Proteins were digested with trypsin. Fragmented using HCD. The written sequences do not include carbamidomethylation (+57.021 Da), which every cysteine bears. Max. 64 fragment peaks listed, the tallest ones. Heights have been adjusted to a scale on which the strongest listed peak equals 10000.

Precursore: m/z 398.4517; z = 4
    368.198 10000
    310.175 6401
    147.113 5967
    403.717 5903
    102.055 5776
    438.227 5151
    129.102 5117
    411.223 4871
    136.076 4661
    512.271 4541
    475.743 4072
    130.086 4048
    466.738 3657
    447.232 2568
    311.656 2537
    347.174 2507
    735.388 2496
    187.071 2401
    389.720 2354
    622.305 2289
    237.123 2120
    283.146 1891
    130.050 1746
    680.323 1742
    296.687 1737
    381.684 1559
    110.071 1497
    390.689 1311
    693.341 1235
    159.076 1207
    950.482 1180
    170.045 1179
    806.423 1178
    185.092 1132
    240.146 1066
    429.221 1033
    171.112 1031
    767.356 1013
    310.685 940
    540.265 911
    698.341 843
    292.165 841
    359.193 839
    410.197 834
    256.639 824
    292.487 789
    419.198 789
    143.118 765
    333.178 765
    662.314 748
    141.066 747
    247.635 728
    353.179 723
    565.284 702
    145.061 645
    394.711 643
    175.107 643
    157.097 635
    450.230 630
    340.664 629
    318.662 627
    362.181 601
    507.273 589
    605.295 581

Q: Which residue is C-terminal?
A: Lysine (K).

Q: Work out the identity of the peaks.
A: {"y1 +K": 147.113, "y2 +Y": 310.175, "y3 +T": 411.223, "y4 +T": 512.271, "y4(2+)": 256.639, "y6 +GE": 698.341, "b2 +LG": 171.112, "b6(2+)": 310.685, "b7 +D": 735.388, "b7(2+)": 368.198, "b8 +A": 806.423, "b8(2+)": 403.717, "b9(2+) +S": 447.232, "b10 +G": 950.482, "b10(2+)": 475.743, "b11(2+) +E": 540.265, "y1-H2O": 129.102, "y1-NH3": 130.086, "y2-H2O": 292.165, "y4-H2O(2+)": 247.635, "y6-H2O": 680.323, "y6-H2O(2+)": 340.664, "y7-H2O": 767.356, "b7-H2O(2+)": 359.193, "b8-H2O(2+)": 394.711, "b9-H2O(2+)": 438.227, "b10-H2O(2+)": 466.738, "a2": 143.118, "internal-AS-H2O": 141.066, "internal-SG": 145.061, "internal-GV": 157.097, "internal-AS": 159.076, "internal-DA": 187.071, "imm E": 102.055, "imm H": 110.071, "imm Y": 136.076}

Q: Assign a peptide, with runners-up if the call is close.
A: LGHRGVDASGETTYK
P(correct): 0.99

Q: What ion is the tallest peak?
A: m/z 368.198 is due to b7(2+), that is, the first 7 residues (LGHRGVD), charge 2+.

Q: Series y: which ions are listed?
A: y1, y2, y3, y4 and y6.

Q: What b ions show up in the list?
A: b2, b6, b7, b8, b9, b10 and b11.